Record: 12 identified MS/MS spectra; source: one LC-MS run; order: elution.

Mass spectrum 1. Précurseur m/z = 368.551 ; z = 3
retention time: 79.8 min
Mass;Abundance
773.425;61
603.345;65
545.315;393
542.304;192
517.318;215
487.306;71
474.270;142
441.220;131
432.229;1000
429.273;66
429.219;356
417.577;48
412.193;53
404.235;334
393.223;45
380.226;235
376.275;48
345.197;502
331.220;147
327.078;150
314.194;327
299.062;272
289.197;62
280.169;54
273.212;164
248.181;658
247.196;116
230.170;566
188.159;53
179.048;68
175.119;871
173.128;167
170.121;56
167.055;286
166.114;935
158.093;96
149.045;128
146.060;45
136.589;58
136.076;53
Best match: (tmt)-DSLIDRR (near certain, 98%)
Backbone bonds with an ion: 5 of 6
Interpreted peaks: 432.229 is b2 | 166.114 is y2++ | 175.119 is y1 | 230.170 is cleaved tag | 345.197 is b1 | 545.315 is b3 | 429.219 is y3-NH3 | 404.235 is a2 | 314.194 is y2-NH3 | 380.226 is y6++ | 517.318 is a3 | 542.304 is y4-NH3 | 331.220 is y2 | 158.093 is y1-NH3 | 773.425 is b5 | 280.169 is y4++

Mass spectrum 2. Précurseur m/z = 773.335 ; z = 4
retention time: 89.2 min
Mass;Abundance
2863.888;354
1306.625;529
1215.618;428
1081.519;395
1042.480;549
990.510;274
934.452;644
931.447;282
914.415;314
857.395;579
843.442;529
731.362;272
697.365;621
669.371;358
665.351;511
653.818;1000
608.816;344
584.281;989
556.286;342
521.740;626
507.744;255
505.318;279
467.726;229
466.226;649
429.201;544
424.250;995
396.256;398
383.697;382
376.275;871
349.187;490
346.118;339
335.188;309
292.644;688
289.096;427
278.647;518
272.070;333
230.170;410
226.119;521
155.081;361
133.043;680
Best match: (tmt)-GHC(cam)LC(cam)GQC(cam)QC(cam)TEPGAFGEM(ox)C(cam)EK(tmt) (very likely, 90%)
Backbone bonds with an ion: 9 of 21
Interpreted peaks: 424.250 is b2 | 584.281 is b3 | 376.275 is y1 | 292.644 is b3++ | 133.043 is Imm-C(cam) | 934.452 is y6-CH4SO | 521.740 is b7++ | 697.365 is b4 | 857.395 is b5 | 1042.480 is b7 | 429.201 is b5++ | 1306.625 is y10-CH4SO | 226.119 is int. PGA | 665.351 is y3 | 349.187 is b4++ | 289.096 is int. QC(cam) | 230.170 is cleaved tag | 396.256 is a2 | 1081.519 is y7-CH4SO | 155.081 is int. PG | 669.371 is a4 | 556.286 is a3 | 346.118 is int. C(cam)GQ | 914.415 is b6 | 505.318 is y2

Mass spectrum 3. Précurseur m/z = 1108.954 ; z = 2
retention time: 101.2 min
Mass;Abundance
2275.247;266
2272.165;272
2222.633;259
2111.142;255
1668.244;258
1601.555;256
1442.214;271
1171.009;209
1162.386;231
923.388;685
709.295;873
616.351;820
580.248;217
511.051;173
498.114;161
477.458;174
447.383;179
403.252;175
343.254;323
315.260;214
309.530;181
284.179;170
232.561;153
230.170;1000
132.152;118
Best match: (tmt)-LSADGC(cam)GC(cam)EDVDEC(cam)ASSR (very likely, 90%)
Backbone bonds with an ion: 5 of 17
Interpreted peaks: 230.170 is cleaved tag | 709.295 is y6 | 616.351 is b4 | 923.388 is y8 | 343.254 is b1 | 1601.555 is y14 | 580.248 is y5 | 315.260 is a1

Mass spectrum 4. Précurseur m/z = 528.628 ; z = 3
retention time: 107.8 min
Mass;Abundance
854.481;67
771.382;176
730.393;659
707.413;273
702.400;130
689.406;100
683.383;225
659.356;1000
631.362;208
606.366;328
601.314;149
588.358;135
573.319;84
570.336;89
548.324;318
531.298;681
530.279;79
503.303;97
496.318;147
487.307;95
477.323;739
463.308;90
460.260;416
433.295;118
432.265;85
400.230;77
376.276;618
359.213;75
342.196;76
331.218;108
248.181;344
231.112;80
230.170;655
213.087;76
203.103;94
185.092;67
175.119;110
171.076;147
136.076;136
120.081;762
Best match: (tmt)-TEAQAFTETK(tmt) (near certain, 99%)
Backbone bonds with an ion: 9 of 9
Interpreted peaks: 659.356 is b4 | 120.081 is Imm-F | 477.323 is y2 | 531.298 is b3 | 730.393 is b5 | 230.170 is cleaved tag | 376.276 is y1 | 460.260 is b2 | 606.366 is y3 | 707.413 is y4 | 631.362 is a4 | 588.358 is y3-H2O | 702.400 is a5 | 331.218 is b1 | 689.406 is y4-H2O | 503.303 is a3 | 432.265 is a2 | 854.481 is y5

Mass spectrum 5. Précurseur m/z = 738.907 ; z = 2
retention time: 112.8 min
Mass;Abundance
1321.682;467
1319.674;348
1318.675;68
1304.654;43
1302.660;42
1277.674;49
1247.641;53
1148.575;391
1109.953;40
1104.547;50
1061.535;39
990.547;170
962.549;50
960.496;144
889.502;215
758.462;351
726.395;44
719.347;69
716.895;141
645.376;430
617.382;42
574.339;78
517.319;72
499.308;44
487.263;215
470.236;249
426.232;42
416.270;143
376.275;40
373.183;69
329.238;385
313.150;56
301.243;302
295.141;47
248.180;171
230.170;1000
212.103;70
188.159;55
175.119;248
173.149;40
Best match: (tmt)-VSTGALMTPNTR (near certain, 99%)
Backbone bonds with an ion: 9 of 11
Interpreted peaks: 230.170 is cleaved tag | 645.376 is b5 | 1148.575 is y11 | 329.238 is b1 | 758.462 is b6 | 301.243 is a1 | 470.236 is y4-NH3 | 175.119 is y1 | 889.502 is b7 | 487.263 is y4 | 990.547 is b8 | 960.496 is y9 | 416.270 is b2 | 574.339 is b4 | 517.319 is b3 | 212.103 is int. PN | 373.183 is y3-NH3 | 719.347 is y6 | 313.150 is int. TPN | 962.549 is a8 | 295.141 is int. TPN-H2O | 499.308 is b3-H2O | 617.382 is a5 | 1061.535 is y10

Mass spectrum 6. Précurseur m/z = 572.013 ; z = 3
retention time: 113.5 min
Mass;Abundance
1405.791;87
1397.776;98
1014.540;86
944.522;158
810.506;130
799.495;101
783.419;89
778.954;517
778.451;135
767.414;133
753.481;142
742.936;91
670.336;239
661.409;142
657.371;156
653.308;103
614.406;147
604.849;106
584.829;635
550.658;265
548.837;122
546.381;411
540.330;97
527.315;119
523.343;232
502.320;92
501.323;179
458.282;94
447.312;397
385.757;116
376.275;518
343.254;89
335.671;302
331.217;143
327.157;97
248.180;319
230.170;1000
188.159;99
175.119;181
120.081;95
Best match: (tmt)-TLGIRGPEDVAK(tmt) (near certain, 99%)
Backbone bonds with an ion: 8 of 11
Interpreted peaks: 230.170 is cleaved tag | 584.829 is b9++ | 376.275 is y1 | 546.381 is y3 | 447.312 is y2 | 501.323 is b3 | 944.522 is y7 | 614.406 is b4 | 331.217 is b1 | 661.409 is y4 | 753.481 is b5-NH3 | 810.506 is b6-NH3 | 527.315 is b8++ | 385.757 is b5++

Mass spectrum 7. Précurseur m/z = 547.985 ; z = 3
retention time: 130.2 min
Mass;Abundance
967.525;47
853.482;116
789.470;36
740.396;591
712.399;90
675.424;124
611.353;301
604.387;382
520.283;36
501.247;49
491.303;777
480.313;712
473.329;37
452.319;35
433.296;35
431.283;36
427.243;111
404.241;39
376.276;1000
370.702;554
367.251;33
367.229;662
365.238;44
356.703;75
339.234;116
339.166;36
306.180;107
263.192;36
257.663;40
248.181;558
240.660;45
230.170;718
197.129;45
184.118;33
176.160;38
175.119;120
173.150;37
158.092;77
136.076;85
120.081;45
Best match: (tmt)-HLMELNALDK(tmt) (near certain, 99%)
Backbone bonds with an ion: 9 of 9
Interpreted peaks: 376.276 is y1 | 491.303 is y2 | 230.170 is cleaved tag | 480.313 is b2 | 367.229 is b1 | 740.396 is b4 | 370.702 is b4++ | 604.387 is y3 | 611.353 is b3 | 675.424 is y4 | 853.482 is b5 | 339.234 is a1 | 427.243 is b5++ | 306.180 is b3++ | 712.399 is a4 | 967.525 is b6 | 240.660 is b2++ | 789.470 is y5 | 452.319 is a2 | 184.118 is b1++

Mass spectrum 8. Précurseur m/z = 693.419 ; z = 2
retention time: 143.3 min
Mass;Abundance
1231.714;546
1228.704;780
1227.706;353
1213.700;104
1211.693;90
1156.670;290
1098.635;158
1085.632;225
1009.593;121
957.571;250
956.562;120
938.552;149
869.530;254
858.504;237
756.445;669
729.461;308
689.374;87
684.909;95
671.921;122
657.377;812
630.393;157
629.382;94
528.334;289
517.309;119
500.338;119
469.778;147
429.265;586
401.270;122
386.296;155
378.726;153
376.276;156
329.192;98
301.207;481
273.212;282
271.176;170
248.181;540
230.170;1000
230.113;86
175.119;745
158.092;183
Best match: (tmt)-AQVEVLSAALR (near certain, 99%)
Backbone bonds with an ion: 9 of 10
Interpreted peaks: 230.170 is cleaved tag | 657.377 is b4 | 175.119 is y1 | 756.445 is b5 | 429.265 is b2 | 301.207 is b1 | 729.461 is y7 | 528.334 is b3 | 273.212 is a1 | 869.530 is b6 | 957.571 is y9 | 858.504 is y8 | 1085.632 is y10 | 158.092 is y1-NH3 | 271.176 is y2-NH3 | 1098.635 is b9 | 630.393 is y6 | 938.552 is b7-H2O | 401.270 is a2 | 1009.593 is b8-H2O | 956.562 is b7 | 500.338 is a3 | 517.309 is y5 | 684.909 is prec-NH3++ | 629.382 is a4 | 230.113 is int. SAA

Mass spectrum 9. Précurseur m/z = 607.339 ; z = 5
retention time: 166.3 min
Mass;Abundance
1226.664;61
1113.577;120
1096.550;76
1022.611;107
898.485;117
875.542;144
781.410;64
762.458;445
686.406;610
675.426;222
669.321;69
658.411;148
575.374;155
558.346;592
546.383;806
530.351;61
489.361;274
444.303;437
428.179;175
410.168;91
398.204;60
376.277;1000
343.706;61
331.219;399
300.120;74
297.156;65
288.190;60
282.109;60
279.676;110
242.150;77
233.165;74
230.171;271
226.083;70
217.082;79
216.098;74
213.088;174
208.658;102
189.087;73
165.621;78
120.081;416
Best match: (tmt)-TLNQPDSQLQLTTGNGLFLSEGLK(tmt) (near certain, 99%)
Backbone bonds with an ion: 14 of 23
Interpreted peaks: 376.277 is y1 | 546.383 is y3 | 686.406 is b4 | 558.346 is b3 | 762.458 is y5 | 444.303 is b2 | 120.081 is Imm-F | 331.219 is b1 | 489.361 is y2 | 230.171 is cleaved tag | 675.426 is y4 | 428.179 is int. QPDS | 213.088 is int. PD | 658.411 is a4 | 875.542 is y6 | 1113.577 is b8 | 898.485 is b6 | 1022.611 is y7 | 217.082 is int. SE | 242.150 is int. QL | 1096.550 is b8-NH3 | 300.120 is int. PDS | 216.098 is int. SQ | 189.087 is int. SE-CO | 669.321 is int. PDSQLQ | 1226.664 is b9 | 530.351 is a3 | 282.109 is int. PDS-H2O

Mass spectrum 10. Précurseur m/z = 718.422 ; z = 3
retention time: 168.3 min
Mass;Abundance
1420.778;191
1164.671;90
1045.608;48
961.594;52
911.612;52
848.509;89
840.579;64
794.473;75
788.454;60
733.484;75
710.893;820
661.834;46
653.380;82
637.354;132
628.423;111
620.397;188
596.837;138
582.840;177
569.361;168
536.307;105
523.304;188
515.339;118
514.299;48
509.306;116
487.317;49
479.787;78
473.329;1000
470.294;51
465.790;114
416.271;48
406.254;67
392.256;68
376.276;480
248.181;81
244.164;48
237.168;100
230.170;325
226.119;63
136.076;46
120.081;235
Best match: (tmt)-TRVPQFSFLDIFPK(tmt) (near certain, 99%)
Backbone bonds with an ion: 10 of 13
Interpreted peaks: 473.329 is y2 | 710.893 is b10++ | 376.276 is y1 | 230.170 is cleaved tag | 120.081 is Imm-F | 1420.778 is b10 | 620.397 is y3 | 523.304 is b7++ | 569.361 is b3-NH3 | 596.837 is b8++ | 237.168 is y2++ | 848.509 is y5 | 653.380 is b9++ | 479.787 is b6++ | 733.484 is y4 | 794.473 is b5-NH3 | 406.254 is b5++ | 226.119 is int. PQ | 961.594 is y6 | 470.294 is b2-NH3 | 487.317 is b2 | 514.299 is b7-H2O++ | 244.164 is b2++ | 1045.608 is b7

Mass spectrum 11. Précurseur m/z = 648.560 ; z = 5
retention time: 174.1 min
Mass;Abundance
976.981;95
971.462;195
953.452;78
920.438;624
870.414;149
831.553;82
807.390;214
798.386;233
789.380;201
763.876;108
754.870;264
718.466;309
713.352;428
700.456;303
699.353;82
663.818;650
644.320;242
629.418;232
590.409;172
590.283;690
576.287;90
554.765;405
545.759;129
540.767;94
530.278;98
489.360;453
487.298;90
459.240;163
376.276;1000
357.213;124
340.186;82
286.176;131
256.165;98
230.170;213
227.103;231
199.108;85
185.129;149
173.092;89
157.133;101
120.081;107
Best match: (tmt)-NDANPETHAFVTSPEIVTALAIAGTLK(tmt) (near certain, 99%)
Backbone bonds with an ion: 18 of 26
Interpreted peaks: 376.276 is y1 | 590.283 is b9++ | 663.818 is b10++ | 920.438 is b15++ | 489.360 is y2 | 713.352 is b11++ | 554.765 is b8++ | 718.466 is y5 | 700.456 is y12++ | 754.870 is b12-H2O++ | 644.320 is b4 | 798.386 is b13-H2O++ | 629.418 is y4-H2O | 227.103 is int. PE | 807.390 is b13++ | 230.170 is cleaved tag | 971.462 is b7 | 590.409 is y3 | 459.240 is b2 | 185.129 is int. AL | 870.414 is b6 | 286.176 is int. TAL | 545.759 is b8-H2O++ | 357.213 is int. TALA | 763.876 is b12++ | 120.081 is Imm-F | 157.133 is int. AL-CO | 530.278 is b3 | 256.165 is int. ALA | 976.981 is b16++ | 173.092 is int. TA | 199.108 is int. PE-CO | 831.553 is y6 | 340.186 is int. PEI | 953.452 is b7-H2O

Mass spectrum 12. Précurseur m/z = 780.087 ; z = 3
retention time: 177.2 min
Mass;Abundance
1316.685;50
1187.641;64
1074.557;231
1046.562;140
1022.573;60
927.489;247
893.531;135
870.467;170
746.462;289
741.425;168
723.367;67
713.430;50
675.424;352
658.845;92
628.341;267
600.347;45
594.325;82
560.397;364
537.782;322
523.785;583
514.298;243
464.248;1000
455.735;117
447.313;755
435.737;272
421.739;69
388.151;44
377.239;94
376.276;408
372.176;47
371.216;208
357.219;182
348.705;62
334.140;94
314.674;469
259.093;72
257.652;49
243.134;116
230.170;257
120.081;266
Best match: (tmt)-FHNLEGFLEEFADIAK(tmt) (near certain, 99%)
Backbone bonds with an ion: 15 of 15
Interpreted peaks: 464.248 is b6++ | 447.313 is y2 | 314.674 is b3++ | 376.276 is y1 | 560.397 is y3 | 675.424 is y4 | 537.782 is b7++ | 746.462 is y5 | 435.737 is b5++ | 628.341 is b3 | 120.081 is Imm-F | 230.170 is cleaved tag | 927.489 is b6 | 514.298 is b2 | 1074.557 is b7 | 371.216 is b4++ | 870.467 is b5 | 741.425 is b4 | 1046.562 is a7 | 893.531 is y6 | 455.735 is b6-NH3++ | 243.134 is int. LE | 334.140 is int. EGF | 377.239 is b1 | 658.845 is b9++ | 594.325 is b8++ | 259.093 is int. EE | 723.367 is b10++ | 1187.641 is b8 | 1022.573 is y7 | 1316.685 is b9 | 713.430 is a4 | 257.652 is b2++ | 372.176 is int. LEE | 600.347 is a3

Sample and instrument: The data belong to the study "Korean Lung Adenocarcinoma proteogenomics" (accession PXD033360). The sample derives from Homo sapiens. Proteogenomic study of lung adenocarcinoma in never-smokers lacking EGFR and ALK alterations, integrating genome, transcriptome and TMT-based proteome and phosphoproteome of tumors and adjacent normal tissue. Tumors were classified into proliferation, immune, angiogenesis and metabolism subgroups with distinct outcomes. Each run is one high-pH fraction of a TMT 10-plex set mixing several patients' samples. The digesting enzyme was trypsin. Instrument used: Q Exactive. Fragmentation used: HCD.